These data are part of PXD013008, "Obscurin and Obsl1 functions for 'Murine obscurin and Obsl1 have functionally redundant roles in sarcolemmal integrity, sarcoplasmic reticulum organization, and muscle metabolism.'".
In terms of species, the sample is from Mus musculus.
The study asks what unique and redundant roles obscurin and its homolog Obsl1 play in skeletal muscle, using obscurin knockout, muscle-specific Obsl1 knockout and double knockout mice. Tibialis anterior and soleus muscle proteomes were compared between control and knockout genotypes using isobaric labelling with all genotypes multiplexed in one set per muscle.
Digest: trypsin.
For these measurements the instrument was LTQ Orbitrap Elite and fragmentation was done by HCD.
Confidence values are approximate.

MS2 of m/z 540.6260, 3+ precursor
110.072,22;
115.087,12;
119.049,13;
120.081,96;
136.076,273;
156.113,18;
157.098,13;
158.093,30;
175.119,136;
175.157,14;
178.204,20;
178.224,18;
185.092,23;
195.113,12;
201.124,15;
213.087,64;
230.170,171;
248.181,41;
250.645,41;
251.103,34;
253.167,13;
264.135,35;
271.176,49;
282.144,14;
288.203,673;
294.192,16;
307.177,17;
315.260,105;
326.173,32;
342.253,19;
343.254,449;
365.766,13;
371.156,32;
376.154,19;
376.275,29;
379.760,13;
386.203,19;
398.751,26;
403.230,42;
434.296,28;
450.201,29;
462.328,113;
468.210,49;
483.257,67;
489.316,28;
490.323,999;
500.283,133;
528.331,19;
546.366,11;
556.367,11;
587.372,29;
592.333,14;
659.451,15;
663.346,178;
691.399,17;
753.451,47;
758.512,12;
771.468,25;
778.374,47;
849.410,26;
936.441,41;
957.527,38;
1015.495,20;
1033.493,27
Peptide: (+229.16)-LFPPSADYPDLR
Assignment confidence: very strong, 99%
Mods: a TMT 6/10/11-plex tag on the N-terminus | Bonds covered: 11 of 11 | Source protein: Creatine kinase S-type, mitochondrial (Ckmt2, Q6P8J7) | Protein positions: 47-58 | Species: Mus musculus
Peaks accounted for:
110.072,22 "unknown";
115.087,12 "unknown";
119.049,13 "unknown";
120.081,96 "immonium F";
136.076,273 "immonium Y";
156.113,18 "unknown";
157.098,13 "internal-PS-CO";
158.093,30 "y1-NH3";
175.119,136 "y1";
175.157,14 "unknown";
178.204,20 "unknown";
178.224,18 "unknown";
185.092,23 "internal-PS";
195.113,12 "internal-PP";
201.124,15 "unknown";
213.087,64 "internal-PD";
230.170,171 "cleaved tag";
248.181,41 "unknown";
250.645,41 "y4 2+";
251.103,34 "unknown";
253.167,13 "unknown";
264.135,35 "internal-PPS-H2O";
271.176,49 "y2-NH3";
282.144,14 "internal-PPS";
288.203,673 "y2";
294.192,16 "unknown";
307.177,17 "unknown";
315.260,105 "a1";
326.173,32 "internal-PDL";
342.253,19 "unknown";
343.254,449 "b1";
365.766,13 "unknown";
371.156,32 "internal-PSAD";
376.154,19 "internal-DYP";
376.275,29 "unknown";
379.760,13 "unknown";
386.203,19 "y3-NH3";
398.751,26 "unknown";
403.230,42 "y3";
434.296,28 "unknown";
450.201,29 "unknown";
462.328,113 "a2";
468.210,49 "internal-PPSAD";
483.257,67 "y4-NH3";
489.316,28 "unknown";
490.323,999 "b2";
500.283,133 "y4";
528.331,19 "unknown";
546.366,11 "unknown";
556.367,11 "unknown";
587.372,29 "b3";
592.333,14 "unknown";
659.451,15 "unknown";
663.346,178 "y5";
691.399,17 "unknown";
753.451,47 "b5-H2O";
758.512,12 "unknown";
771.468,25 "b5";
778.374,47 "y6";
849.410,26 "y7";
936.441,41 "y8";
957.527,38 "b7";
1015.495,20 "unknown";
1033.493,27 "y9"